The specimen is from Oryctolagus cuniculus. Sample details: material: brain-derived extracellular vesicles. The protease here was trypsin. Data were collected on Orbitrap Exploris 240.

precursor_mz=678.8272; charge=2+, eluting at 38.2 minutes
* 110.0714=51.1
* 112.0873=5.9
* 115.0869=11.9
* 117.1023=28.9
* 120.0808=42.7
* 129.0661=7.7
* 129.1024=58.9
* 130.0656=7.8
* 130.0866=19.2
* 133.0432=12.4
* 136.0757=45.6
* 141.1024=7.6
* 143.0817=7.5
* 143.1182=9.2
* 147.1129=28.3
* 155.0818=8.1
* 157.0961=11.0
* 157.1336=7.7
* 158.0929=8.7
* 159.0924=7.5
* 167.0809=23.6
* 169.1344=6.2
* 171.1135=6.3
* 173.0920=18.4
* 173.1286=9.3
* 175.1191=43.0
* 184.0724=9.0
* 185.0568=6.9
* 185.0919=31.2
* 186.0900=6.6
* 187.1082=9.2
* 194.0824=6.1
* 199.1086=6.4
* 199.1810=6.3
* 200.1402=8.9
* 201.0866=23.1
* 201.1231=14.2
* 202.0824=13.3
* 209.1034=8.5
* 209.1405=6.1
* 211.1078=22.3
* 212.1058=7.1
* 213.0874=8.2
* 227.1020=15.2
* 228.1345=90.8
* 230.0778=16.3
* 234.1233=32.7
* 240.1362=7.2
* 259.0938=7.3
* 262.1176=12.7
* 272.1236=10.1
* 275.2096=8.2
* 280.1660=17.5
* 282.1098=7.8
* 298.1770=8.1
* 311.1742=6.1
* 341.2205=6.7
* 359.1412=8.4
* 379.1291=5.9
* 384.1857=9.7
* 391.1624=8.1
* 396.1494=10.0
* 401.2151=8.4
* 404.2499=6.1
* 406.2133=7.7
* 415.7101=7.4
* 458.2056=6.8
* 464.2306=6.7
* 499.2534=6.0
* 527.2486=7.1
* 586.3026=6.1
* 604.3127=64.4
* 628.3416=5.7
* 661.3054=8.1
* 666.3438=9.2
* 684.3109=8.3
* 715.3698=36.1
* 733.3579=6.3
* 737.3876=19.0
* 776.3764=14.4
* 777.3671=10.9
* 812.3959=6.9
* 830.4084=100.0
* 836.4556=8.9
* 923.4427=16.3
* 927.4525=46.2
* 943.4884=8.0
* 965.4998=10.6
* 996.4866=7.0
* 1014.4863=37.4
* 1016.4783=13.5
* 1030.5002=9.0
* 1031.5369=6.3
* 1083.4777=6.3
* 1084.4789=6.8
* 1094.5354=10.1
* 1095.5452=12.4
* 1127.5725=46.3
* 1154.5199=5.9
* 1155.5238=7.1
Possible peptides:
1. NDPSLPEPTC(+57.02)VK 99%
Monoisotopic mass: 1355.6391 Da
Intensity explained: 29%
Backbone bonds with an ion: 7 of 11
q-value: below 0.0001
Organism: Oryctolagus cuniculus
Peaks accounted for:
| m/z | ion |
|---|---|
| 830.4084 | y7 |
| 604.3127 | y5 |
| 129.1024 | y1-H2O |
| 1127.5725 | y10 |
| 147.1129 | y1 |
| 130.0866 | y1-NH3 |
| 280.1660 | int(PSL-H2O) |
| 230.0778 | b2 |
| 202.0824 | a2 |
| 133.0432 | imm(C(cam)) |
| 396.1494 | b4-H2O |
| 359.1412 | int(PTC(+57.02)) |
| 298.1770 | int(PSL) |
| 943.4884 | y8 |
| 406.2133 | y3 |
| 415.7101 | y7^2 |
| 527.2486 | b5 |
| 812.3959 | y7-H2O |
| 458.2056 | int(PTC(+57.02)V) |
| 733.3579 | y6 |
| 586.3026 | y5-H2O |
| 499.2534 | a5 |
Likely also present: VQISPDSGGLPER, charge 2, m/z 677.85; its peaks: y1 175.1191, b2 228.1345, b3 341.2205, y3 401.2151, y6 628.3416, y7 715.3698, y9 927.4525, y10 1014.4863